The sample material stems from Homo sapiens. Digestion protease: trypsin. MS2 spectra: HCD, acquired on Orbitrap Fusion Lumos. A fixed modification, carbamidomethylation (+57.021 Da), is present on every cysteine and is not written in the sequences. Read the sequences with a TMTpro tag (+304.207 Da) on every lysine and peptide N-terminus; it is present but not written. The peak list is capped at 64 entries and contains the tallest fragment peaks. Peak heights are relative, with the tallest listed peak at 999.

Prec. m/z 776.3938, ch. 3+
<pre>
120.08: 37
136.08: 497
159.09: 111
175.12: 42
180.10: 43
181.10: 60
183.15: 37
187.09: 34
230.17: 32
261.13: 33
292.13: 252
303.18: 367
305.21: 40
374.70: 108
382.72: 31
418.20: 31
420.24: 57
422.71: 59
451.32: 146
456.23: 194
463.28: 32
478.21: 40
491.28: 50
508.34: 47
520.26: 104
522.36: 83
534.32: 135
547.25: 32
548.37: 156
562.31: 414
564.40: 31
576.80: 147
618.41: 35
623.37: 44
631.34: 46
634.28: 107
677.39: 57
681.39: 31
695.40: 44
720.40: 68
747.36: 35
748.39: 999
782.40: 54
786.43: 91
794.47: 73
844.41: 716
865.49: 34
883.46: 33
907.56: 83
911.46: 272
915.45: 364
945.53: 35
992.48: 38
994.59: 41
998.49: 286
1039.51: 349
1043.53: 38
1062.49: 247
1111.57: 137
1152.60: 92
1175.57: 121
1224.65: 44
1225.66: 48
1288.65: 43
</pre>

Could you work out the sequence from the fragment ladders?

The uncharged mass of the precursor at m/z 776.3938 (3+) is 2326.160 Da.

Beginning at water plus a proton (19.018), read the y ions from the C-terminus:
y1 175.12: +156.10 = R
y2 303.18: +128.06 = Q
y3 418.20: +115.02 = D
y4 547.25: +129.05 = E
y5 634.28: +87.03 = S
y6 747.36: +113.08 = L/I
y7 844.41: +97.05 = P
y8 915.45: +71.04 = A
y9 1062.49: +147.04 = M(+15.99)
y10 1175.57: +113.08 = L/I
y11 1288.65: +113.08 = L/I
Subtracting the last y ion from MH+: 1038.52 = residues not identified by this step

Starting from a proton (1.007), the b series reads from the N-terminus:
b1 420.24: +419.23 = D with the terminal +304.21
b2 491.28: +71.04 = A
b3 562.31: +71.03 = A
b4 748.39: +186.08 = W
b5 911.46: +163.07 = Y
b6 1039.51: +128.05 = Q
b7 1152.60: +113.09 = L/I

Peptide match DAAWYQLLM[Oxidation]APLSEDQR; calc. mass 2326.159 Da. The mass differences alone cannot distinguish L from I.

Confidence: very strong, 99%
Peak assignments: immonium Y (136.08), immonium W (159.09), y1 (175.12), LM[Oxidation] internal (261.13), YQ internal (292.13), y2 (303.18), intact tag (305.21), y3 (418.20), b1 (420.24), y7(2+) (422.71), a2 (463.28), WYQ internal (478.21), b2 (491.28), a3 (534.32), y4 (547.25), b3 (562.31), y5 (634.28), a4 (720.40), y6 (747.36), b4 (748.39), y7 (844.41), a5 (883.46), b5 (911.46), y8 (915.45), y9-CH4SO (998.49), b6 (1039.51), y9 (1062.49), y10-CH4SO (1111.57), b7 (1152.60), y10 (1175.57), y11-CH4SO (1224.65), y11-CH4SO isotope (1225.66), y11 (1288.65)